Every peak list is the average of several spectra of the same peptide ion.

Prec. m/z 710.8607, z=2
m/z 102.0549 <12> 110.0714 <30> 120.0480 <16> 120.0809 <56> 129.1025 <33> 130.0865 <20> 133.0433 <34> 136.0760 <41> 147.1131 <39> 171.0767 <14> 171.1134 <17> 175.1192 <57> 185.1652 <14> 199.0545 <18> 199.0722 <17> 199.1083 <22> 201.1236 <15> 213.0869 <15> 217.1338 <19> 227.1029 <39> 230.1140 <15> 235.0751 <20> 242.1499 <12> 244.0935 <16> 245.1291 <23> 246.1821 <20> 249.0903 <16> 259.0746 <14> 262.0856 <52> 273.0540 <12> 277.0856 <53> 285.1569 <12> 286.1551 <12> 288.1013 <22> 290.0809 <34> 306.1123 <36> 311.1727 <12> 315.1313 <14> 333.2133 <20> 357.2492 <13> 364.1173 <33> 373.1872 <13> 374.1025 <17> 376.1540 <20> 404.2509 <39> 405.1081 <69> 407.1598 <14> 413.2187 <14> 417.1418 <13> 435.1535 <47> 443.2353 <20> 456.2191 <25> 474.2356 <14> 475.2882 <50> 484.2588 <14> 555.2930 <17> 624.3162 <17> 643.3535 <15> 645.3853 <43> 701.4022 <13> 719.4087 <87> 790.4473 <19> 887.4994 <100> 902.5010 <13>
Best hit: ASM(ox)EVPAPFAGTVK, probability 99%
Molecular formula: C63H101N15O20S; Monoisotopic mass: 1419.7068 Da; Matched intensity: 44%; Protein's organism: Escherichia coli; Order taken from the database: A1-M3, P8-F9, G11-T12
Peak identities: 147.1131 = y1 +K, 246.1821 = y2 +V, 404.2509 = y4 +GT, 475.2882 = y5 +A, 719.4087 = y7 +PF, 790.4473 = y8 +A, 887.4994 = y9 +P, 306.1123 = b3 +ASM(ox), 435.1535 = b4 +E, 129.1025 = y1-H2O, 130.0865 = y1-NH3, 701.4022 = y7-H2O, 288.1013 = b3-H2O, 417.1418 = b4-H2O, 407.1598 = a4, 230.1140 = internal AGT, 364.1173 = internal SM(ox)E, 373.1872 = internal PFAG, 376.1540 = internal M(ox)EV, 413.2187 = internal PAPF, 474.2356 = internal PFAGT, 484.2588 = internal PAPFA, 102.0549 = Imm-E, 120.0809 = Imm-F

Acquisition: The sample derives from Escherichia coli. The peptide ions were fragmented by HCD.